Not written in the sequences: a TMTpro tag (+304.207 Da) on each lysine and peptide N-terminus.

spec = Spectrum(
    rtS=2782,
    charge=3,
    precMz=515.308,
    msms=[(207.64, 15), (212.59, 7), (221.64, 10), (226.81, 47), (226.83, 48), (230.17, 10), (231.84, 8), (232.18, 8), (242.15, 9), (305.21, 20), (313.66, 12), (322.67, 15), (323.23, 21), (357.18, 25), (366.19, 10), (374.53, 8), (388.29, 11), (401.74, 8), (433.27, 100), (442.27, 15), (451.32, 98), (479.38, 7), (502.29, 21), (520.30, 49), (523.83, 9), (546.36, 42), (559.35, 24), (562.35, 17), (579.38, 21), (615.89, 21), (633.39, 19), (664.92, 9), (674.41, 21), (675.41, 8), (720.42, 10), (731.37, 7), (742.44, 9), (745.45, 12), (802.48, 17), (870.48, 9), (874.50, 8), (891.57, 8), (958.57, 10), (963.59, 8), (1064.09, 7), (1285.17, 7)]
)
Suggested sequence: QIAQGYQK
Confidence: secure
PTMs: only the fixed ones | Chemical formula: C57[13C]14H116N14[15N]4O19 | Monoisotopic mass: 1542.9015 Da | Explained intensity: 38% | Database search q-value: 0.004 | Observed mass: 1542.902 Da | Residues whose order the peaks leave open: A3-Q4
Assignments: {"305.21": "tag ion", "433.27": "b1+", "451.32": "y1+", "546.36": "b2+", "562.35": "y2-NH3+", "579.38": "y2+", "742.44": "y3+", "745.45": "b4+", "802.48": "b5+"}

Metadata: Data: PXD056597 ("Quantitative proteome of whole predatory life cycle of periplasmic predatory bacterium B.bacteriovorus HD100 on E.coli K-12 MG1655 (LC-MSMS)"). Organism of origin: Bdellovibrio bacteriovorus HD100. The sample: strain: HD100 and K-12 MG1655; material: cell pellet; genotype: wild type; medium: Ca/HEPES buffer. The protease here was trypsin. Data acquired on Orbitrap Fusion Lumos.